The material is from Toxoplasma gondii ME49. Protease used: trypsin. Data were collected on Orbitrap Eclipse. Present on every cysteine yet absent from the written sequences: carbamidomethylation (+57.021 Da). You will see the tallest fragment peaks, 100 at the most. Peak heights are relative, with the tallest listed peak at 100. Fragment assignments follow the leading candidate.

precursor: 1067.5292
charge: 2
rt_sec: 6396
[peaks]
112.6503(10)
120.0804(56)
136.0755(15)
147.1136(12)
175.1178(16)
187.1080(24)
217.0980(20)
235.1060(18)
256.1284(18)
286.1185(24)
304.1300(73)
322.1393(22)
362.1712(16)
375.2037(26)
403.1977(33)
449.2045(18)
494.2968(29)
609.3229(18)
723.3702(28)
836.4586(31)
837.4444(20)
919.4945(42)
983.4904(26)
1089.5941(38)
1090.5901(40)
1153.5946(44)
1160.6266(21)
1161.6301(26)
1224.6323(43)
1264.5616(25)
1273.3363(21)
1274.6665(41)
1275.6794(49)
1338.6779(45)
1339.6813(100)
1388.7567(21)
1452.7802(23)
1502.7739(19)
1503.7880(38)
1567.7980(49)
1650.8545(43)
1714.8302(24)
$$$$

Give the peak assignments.
147.1136 [y1 +K], 494.2968 [y4 +TFV], 609.3229 [y5 +D], 723.3702 [y6 +N], 836.4586 [y7 +L], 983.4904 [y8 +M[+15.9949]], 1153.5946 [y10 +GI], 1224.6323 [y11 +A], 1338.6779 [y12 +N], 235.1060 [b2 +FS], 322.1393 [b3 +S], 919.4945 [y8-CH4SO], 1089.5941 [y10-CH4SO], 1160.6266 [y11-CH4SO], 217.0980 [b2-H2O], 304.1300 [b3-H2O], 403.1977 [b4-H2O], 362.1712 [int(VFD)], 449.2045 [int(SVFD)], 120.0804 [immonium F], 1090.5901 [y10-CH4SO iso1], 1161.6301 [y11-CH4SO iso1]

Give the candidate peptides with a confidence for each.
{"FSSVFDINAGIM[+15.9949]LNDTFVK": "99%"}

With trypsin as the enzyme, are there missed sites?
None present.

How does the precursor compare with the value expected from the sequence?
Using the theoretical m/z of 1067.5299, one obtains an error of -0.7 ppm.

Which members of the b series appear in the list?
b2 and b3.

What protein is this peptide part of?
Glyceraldehyde-3-phosphate dehydrogenase (GAPDH1, A0A125YJ40), residues 443 to 461.